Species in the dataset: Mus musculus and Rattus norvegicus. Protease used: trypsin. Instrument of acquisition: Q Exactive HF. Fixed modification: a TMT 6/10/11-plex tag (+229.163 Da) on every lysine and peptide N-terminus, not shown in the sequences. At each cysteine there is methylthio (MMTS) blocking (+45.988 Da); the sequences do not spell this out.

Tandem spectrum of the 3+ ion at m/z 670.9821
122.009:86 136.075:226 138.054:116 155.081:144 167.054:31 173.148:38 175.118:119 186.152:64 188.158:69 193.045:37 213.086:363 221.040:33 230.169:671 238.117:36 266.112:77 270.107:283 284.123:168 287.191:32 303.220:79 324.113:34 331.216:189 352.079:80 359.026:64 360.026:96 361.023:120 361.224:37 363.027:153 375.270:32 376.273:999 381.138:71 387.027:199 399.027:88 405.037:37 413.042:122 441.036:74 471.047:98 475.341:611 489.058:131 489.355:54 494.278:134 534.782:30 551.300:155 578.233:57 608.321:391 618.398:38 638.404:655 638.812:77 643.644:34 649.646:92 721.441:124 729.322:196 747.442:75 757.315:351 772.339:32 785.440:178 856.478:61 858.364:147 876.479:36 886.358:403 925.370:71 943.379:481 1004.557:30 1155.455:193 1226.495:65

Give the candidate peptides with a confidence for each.
TYGGCEGPDAM[Oxidation]YVK 99%

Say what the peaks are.
376.27 y1; 230.17 tag ion; 638.40 y3; 475.34 y2; 943.38 b7; 886.36 b6; 608.32 b4; 213.09 int. PD; 757.32 b5; 270.11 int. GPD; 136.08 Imm-Y; 729.32 a5; 1155.46 b9; 331.22 b1; 785.44 y4; 284.12 int. EGP; 551.30 b3; 858.36 a6; 155.08 int. GP; 494.28 b2; 721.44 y4-CH4SO; 649.65 prec-CH4SO+++; 303.22 a1; 266.11 int. EGP-H2O; 925.37 b7-H2O; 1226.50 b10; 856.48 y5; 1004.56 y7-CH4SO; 534.78 y7++

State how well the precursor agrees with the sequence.
The theoretical value, m/z 670.9840, yields a relative error of -2.9 ppm.

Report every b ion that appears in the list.
b1, b2, b3, b4, b5, b6, b7, b9 and b10.

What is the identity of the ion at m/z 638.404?
That peak, m/z 638.404, is y3: the last 3 residues (YVK), charge 1+.

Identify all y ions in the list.
y1, y2, y3, y4, y5 and y7.